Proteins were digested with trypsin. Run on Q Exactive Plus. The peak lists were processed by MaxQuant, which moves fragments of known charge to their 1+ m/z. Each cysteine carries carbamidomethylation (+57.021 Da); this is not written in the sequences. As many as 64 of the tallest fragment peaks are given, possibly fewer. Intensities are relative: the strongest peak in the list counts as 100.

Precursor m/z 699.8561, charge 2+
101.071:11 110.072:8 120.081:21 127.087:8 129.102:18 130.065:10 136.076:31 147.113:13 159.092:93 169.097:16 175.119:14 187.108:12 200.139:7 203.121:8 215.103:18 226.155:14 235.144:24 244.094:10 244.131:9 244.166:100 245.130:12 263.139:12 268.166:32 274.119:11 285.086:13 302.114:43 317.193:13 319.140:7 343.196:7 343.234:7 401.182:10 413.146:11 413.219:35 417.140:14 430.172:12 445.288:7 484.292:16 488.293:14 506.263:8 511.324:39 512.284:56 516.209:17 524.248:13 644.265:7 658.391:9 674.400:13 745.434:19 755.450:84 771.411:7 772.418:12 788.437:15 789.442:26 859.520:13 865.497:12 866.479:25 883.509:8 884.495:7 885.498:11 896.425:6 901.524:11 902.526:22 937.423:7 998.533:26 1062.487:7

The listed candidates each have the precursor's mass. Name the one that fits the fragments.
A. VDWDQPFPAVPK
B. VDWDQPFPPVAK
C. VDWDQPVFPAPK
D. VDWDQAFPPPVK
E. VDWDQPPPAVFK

A: VDWDQPFPAVPK. Matching the b and y ions to the spectrum gives 12 for A, 10 for B, 10 for C, 9 for D and 9 for E.

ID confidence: 0.99
Peaks accounted for: 101.071 is imm. Q, 120.081 is imm. F, 129.102 is y1-H2O+, 147.113 is y1+, 159.092 is imm. W, 169.097 is int PA, 187.108 is a2+, 215.103 is b2+, 226.155 is y2-H2O+, 244.094 is int DQ, 244.166 is y2+, 245.130 is int PF, 268.166 is int PAV, 274.119 is int DW-CO, 302.114 is int DW, 343.234 is y3+, 401.182 is b3+, 413.219 is int PFPA, 417.140 is int DWD, 430.172 is int WDQ, 511.324 is y5+, 512.284 is int PFPAV, 516.209 is b4+, 644.265 is b5+, 658.391 is y6+, 755.450 is y7+, 866.479 is y8-NH3+, 883.509 is y8+, 998.533 is y9+